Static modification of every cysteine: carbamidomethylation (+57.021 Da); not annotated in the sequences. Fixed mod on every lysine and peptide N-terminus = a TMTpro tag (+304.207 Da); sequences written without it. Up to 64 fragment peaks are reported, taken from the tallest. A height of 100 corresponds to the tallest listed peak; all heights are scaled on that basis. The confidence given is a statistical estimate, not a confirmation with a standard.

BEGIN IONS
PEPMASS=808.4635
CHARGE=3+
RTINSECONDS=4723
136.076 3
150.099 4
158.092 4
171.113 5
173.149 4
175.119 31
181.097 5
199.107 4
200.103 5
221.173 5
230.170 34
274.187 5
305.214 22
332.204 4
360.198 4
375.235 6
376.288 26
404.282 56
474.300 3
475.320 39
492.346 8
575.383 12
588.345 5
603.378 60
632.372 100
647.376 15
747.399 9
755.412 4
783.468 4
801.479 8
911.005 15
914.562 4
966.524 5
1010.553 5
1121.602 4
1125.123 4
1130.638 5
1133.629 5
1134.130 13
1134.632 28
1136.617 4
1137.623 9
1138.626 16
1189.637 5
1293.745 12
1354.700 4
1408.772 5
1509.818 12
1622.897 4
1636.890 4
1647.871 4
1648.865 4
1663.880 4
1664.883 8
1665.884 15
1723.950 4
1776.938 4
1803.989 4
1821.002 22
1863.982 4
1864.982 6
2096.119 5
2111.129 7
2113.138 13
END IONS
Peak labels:
175.119  y1 +R
274.187  y2 +V
375.235  y3 +T
474.300  y4 +V
632.372  y6 +GT
747.399  y7 +D
1293.745  y9 +NK
647.376  y9++
1408.772  y10 +D
1509.818  y11 +T
755.412  y11++
1622.897  y12 +I
1723.950  y13 +T
1821.002  y14 +P
911.005  y14++
1010.553  y16++ +AQ
404.282  b1 +V
475.320  b2 +A
603.378  b3 +Q
801.479  b5 +PT
914.562  b6 +I
1130.638  b8 +TD
158.092  y1-NH3
1803.989  y14-NH3
783.468  b5-H2O
376.288  a1
575.383  a3
171.113  int PT-CO
181.097  int PT-H2O
199.107  int PT
200.103  int AQ
305.214  cleaved tag
Top hit: VAQPTITDNKDGTVTVR
Probability correct: 99%
Chemical formula: C92[13C]14H181N25[15N]4O34 | Explained intensity: 68% | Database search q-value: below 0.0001 | Organism: Homo sapiens | Order not fixed by the main ion series: N9-K10, G12-T13

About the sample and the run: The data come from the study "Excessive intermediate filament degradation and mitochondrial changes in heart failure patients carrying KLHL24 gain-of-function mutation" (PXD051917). organism=Homo sapiens. Proteins were cut into peptides with trypsin. These are HCD spectra acquired on Orbitrap Exploris 480.